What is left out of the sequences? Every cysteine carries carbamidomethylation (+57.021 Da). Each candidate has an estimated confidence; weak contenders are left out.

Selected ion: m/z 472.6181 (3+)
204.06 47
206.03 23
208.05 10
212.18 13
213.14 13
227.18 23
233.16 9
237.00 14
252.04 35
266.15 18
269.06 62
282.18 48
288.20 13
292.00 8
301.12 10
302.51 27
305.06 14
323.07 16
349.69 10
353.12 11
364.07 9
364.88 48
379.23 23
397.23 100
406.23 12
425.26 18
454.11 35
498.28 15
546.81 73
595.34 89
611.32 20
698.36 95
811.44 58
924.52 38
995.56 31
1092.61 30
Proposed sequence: LIPPALISGEHLR, 99%
Mods: none | Elemental formula: C65H110N18O17 | Error: +2.0 ppm | Intensity explained: 69% | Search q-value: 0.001 | Organism: Homo sapiens | Neutral mass: 1414.832 Da | Cleavage: one end was not made by the enzyme
Explained peaks: y3²⁺ at 213.14 | b2 at 227.18 | int(PPA) at 266.15 | int(PAL) at 282.18 | y2 at 288.20 | y6²⁺ at 349.69 | y10³⁺ at 364.88 | int(IPPA) at 379.23 | y11³⁺ at 397.23 | y7²⁺ at 406.23 | y3 at 425.26 | y9²⁺ at 498.28 | y10²⁺ at 546.81 | y11²⁺ at 595.34 | y5 at 611.32 | y6 at 698.36 | y7 at 811.44 | y8 at 924.52 | y9 at 995.56 | y10 at 1092.61

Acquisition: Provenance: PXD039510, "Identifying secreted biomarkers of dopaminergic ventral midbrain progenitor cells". The sample was obtained from Homo sapiens. The sample: method: label-free LC-MS/MS, Q Exactive HF-X. Cleaved with trypsin. For these spectra the fragmentation method was HCD.